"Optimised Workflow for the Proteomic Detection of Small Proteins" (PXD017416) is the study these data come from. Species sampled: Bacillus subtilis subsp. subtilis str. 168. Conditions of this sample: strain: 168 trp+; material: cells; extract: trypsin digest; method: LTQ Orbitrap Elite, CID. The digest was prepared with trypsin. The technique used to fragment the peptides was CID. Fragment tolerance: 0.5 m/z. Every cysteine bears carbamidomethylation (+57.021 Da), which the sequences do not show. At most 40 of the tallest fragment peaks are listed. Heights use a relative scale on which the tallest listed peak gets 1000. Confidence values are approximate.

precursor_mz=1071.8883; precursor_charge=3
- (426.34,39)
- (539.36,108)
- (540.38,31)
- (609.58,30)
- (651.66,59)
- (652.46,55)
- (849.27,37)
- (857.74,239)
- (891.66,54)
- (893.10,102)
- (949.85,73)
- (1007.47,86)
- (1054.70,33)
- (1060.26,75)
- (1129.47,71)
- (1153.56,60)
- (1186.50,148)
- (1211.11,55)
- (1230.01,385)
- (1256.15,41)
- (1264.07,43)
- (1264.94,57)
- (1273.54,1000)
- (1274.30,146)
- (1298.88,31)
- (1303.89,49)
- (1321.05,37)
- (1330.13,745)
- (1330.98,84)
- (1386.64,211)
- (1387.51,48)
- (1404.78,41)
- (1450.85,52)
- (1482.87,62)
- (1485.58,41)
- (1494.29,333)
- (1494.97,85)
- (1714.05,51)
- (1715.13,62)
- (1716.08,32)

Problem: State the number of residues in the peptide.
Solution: Number of residues: 28.

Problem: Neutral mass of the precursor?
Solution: (m/z − 1.00728) × 3 = 3212.643 Da.

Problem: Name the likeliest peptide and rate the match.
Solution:
* QVSQLISSNMIDLAPVITHQFPLEEFEK, very strong, 99%

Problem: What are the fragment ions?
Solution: {"1273.54": "y22^2", "1330.13": "y23^2", "1230.01": "y21^2", "857.74": "y14^2", "1386.64": "y11-H2O or y24^2", "1186.50": "y20^2", "539.36": "b5-NH3", "893.10": "y15^2", "1007.47": "y17^2", "949.85": "y16^2", "1129.47": "y19^2", "1715.13": "y14 13C", "1482.87": "b14-H2O", "891.66": "y7", "1714.05": "y14", "1264.07": "y22-H2O^2", "1404.78": "y11", "426.34": "b4-NH3", "1054.70": "y18-H2O^2", "540.38": "b5-NH3 13C"}